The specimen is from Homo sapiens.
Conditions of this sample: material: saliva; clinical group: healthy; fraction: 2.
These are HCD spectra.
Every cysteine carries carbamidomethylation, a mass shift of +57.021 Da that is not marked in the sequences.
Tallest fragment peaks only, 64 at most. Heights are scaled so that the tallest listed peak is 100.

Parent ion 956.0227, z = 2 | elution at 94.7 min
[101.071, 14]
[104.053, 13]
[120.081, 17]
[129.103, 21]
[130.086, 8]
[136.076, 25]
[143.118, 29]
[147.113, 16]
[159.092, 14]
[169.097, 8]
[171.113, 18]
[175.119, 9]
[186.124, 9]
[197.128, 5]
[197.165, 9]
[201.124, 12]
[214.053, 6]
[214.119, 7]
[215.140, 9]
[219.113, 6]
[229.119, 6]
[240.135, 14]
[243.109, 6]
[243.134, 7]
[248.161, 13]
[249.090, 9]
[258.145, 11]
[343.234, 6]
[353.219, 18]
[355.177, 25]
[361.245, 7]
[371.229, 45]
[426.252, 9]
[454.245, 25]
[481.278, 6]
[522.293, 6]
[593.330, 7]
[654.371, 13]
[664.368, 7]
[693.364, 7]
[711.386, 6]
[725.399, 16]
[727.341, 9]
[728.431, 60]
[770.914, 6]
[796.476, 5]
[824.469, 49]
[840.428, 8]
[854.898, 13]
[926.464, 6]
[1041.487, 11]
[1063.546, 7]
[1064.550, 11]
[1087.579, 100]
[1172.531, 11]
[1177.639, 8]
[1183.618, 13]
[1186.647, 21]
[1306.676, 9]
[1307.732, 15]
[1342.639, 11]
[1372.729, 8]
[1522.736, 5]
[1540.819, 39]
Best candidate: KEIPAWVPFDPAAQITK
Probability: 0.99
Competing matches: n/a
Mods: none
Chemical formula: C91H139N21O24
Calculated mass: 1910.0302 Da
Error: +0.3 ppm
Intensity explained: 65%
From protein: Zinc-alpha-2-glycoprotein (AZGP1, P25311)
Protein positions: 149-165
Protein's organism: Homo sapiens
Matched peaks: 1087.579: y10+ | 728.431: y7+ | 824.469: b7+ | 371.229: b3+ | 1540.819: y14+ | 355.177: internal-PAW | 454.245: internal-PAWV | 129.103: y1-H2O+ | 1186.647: y11+ | 353.219: b3-H2O+ | 120.081: immonium F | 147.113: y1+ | 725.399: b6+ | 240.135: b2-H2O+ | 101.071: immonium Q | 159.092: immonium W | 248.161: y2+ | 1183.618: b10+ | 258.145: b2+ | 215.140: internal-IT | 169.097: internal-PA | 130.086: y1-NH3+ | 1372.729: y12+ | 361.245: y3+ | 243.134: internal-EI | 522.293: b5-NH3+ | 343.234: a3+ | 770.914: y14++ | 481.278: internal-PAAQI | 796.476: a7+ | 197.128: internal-VP